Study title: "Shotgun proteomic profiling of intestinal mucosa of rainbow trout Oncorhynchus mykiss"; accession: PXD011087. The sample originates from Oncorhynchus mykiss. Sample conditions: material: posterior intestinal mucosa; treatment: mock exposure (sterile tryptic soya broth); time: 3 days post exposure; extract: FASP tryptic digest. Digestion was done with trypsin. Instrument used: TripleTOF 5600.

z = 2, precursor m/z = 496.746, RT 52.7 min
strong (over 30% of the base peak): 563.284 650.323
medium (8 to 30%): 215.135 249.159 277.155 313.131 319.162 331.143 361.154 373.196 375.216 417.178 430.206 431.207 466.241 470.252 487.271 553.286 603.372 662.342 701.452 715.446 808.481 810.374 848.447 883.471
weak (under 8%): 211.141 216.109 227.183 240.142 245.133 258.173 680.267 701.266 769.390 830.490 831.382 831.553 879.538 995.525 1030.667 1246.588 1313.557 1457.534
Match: GSWVPFDGK
Conf.: very strong
Runners-up: nothing close
Modified residues: none; Theoretical neutral mass: 991.4763 Da; Cleavages seen: 4 of 8; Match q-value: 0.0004; Stretches of unproven order: G1-S2, P5-F6, D7-K9
What each peak is: 563.284: y5, 662.342: y6, 313.131: b3-H2O, 331.143: b3, 319.162: y3, 417.178: PFDG internal, 430.206: b4, 848.447: y7